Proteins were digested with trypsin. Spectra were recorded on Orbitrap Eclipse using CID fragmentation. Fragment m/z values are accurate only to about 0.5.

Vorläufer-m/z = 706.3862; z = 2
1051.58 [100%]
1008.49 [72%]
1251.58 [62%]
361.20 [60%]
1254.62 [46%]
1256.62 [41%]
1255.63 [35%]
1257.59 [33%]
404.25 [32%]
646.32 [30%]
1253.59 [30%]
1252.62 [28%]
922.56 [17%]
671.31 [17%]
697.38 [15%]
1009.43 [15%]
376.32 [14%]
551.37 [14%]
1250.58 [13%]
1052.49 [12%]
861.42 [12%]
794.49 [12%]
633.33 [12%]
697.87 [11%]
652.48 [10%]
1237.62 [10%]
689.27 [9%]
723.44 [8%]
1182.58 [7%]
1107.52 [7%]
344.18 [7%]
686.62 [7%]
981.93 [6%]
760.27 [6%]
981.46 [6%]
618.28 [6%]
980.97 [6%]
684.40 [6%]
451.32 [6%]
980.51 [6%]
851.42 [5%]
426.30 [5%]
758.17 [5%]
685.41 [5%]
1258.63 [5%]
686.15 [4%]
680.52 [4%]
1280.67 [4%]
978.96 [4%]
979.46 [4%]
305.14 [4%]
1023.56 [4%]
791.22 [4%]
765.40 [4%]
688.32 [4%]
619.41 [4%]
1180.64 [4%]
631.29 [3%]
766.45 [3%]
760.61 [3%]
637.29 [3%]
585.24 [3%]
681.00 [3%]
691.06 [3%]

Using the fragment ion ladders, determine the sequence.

The precursor is at m/z 706.3862, its charge is 2+, and its neutral mass is 1410.758 Da.

y ladder, read from the C-terminal end, beginning with water plus a proton (19.018):
y2 361.20: +342.18 = a gap that fits R + W (order open)
y ion 618.28: +257.08 = a gap that fits A + W, or C(+57.02) + P, or E + Q, or R + T (order open)
y ion 689.27: +70.99 = A
y ion 861.42: +172.15 = a gap that fits A + T, or D + G (order open)
y ion 1008.49: +147.07 = F
From the last y ion to the whole peptide (MH+): 403.28 = V with the terminal +304.21

In the b series, reading runs from the N-terminus and begins at a proton (1.007):
b1 404.25: +403.24 = V with the terminal +304.21
b2 551.37: +147.12 = F
b3 652.48: +101.11 = T
b4 723.44: +70.96 = A
b5 794.49: +71.05 = A
b6 851.42: +56.93 = G
b7 922.56: +71.14 = A
b8 1051.58: +129.02 = E
b9 1237.62: +186.04 = W
Remaining mass between the last b ion and MH+ - H2O: 156.13 = R

So the match is [+304.2071]-VFTAAGAEWR, and its mass works out to 1410.758 Da.

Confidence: 0.99
Peak identities: 1051.58 [b8] | 1008.49 [y9] | 361.20 [y2] | 404.25 [b1] | 922.56 [b7] | 671.31 [y6-18] | 697.38 [precursor-18^2] | 1009.43 [y9 iso1] | 376.32 [a1] | 551.37 [b2] | 1052.49 [b8 iso1] | 861.42 [y8] | 794.49 [b5] | 652.48 [b3] | 1237.62 [b9] | 689.27 [y6] | 723.44 [b4] | 344.18 [y2-17] | 618.28 [y5] | 851.42 [b6] | 1023.56 [a8]